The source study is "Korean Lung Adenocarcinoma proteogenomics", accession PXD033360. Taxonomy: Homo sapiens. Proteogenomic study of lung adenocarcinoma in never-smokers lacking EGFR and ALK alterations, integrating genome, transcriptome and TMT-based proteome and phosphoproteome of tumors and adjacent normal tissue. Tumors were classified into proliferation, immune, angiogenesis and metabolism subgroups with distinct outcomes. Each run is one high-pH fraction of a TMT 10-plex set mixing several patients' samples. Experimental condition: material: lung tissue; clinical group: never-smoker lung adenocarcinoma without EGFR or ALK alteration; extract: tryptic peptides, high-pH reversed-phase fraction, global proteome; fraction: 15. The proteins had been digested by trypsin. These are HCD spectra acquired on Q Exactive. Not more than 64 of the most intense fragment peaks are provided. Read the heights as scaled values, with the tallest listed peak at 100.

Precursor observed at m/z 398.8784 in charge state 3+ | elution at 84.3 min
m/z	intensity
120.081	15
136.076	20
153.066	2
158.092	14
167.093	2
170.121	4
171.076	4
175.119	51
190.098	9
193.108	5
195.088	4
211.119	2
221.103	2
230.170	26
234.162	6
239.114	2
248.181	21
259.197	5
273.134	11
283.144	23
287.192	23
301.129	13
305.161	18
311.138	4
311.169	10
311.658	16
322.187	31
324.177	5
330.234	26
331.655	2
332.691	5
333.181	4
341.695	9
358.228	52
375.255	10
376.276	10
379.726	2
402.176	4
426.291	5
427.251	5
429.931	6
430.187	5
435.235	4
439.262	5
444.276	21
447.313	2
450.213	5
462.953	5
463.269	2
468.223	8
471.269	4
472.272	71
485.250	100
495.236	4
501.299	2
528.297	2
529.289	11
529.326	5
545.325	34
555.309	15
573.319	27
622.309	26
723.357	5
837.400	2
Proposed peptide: [TMT6plex]-GANTHYFR, probability 0.99
Elemental formula: C51[13C]4H80N15[15N]O14 | Intensity explained: 78% | Backbone bonds with an ion: 7 of 7 | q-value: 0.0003 | Protein match: Ubiquitin-like modifier-activating enzyme 7 (UBA7, P41226) | Position in protein: 197-204 | Order not shown by the fragments: none
Ion assignments:
120.081  imm(F)
136.076  imm(Y)
158.092  y1-NH3
175.119  y1
211.119  int. TH-CO
221.103  int. TH-H2O
230.170  cleaved tag
239.114  int. TH
259.197  a1
273.134  int. HY-CO
283.144  int. YF-CO
287.192  b1
301.129  int. HY
305.161  y2-NH3
311.138  int. YF
311.658  y4^2
322.187  y2
330.234  a2
358.228  b2
402.176  int. THY
444.276  a3
468.223  y3-NH3
472.272  b3
485.250  y3
545.325  a4
555.309  b4-H2O
573.319  b4
622.309  y4
723.357  y5
837.400  y6